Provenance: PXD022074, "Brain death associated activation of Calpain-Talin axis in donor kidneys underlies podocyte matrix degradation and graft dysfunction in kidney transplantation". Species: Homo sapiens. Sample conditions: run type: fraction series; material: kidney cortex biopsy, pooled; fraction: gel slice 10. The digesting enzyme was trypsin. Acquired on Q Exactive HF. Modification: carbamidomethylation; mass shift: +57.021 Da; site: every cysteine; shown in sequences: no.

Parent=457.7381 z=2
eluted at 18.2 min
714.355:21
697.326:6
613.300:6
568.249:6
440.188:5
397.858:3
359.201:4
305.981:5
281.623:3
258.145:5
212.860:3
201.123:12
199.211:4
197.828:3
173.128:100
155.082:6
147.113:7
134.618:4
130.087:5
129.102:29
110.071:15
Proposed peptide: SLTSNHQK, very likely
Elemental formula: C37H63N13O14
Monoisotopic mass: 913.4617 Da
Intensity explained: 84%
Bonds covered: 3 of 7
Protein: Caveolae-associated protein 2 (CAVIN2, O95810)
Protein positions: 274-281
Organism: Homo sapiens
Measured neutral mass: 913.462 Da
Fragment matches: 110.071 = immonium H; 129.102 = y1-H2O; 130.087 = y1-NH3; 147.113 = y1; 173.128 = a2; 201.123 = b2; 258.145 = y2-NH3; 440.188 = internal TSNH; 613.300 = y5; 697.326 = y6-NH3; 714.355 = y6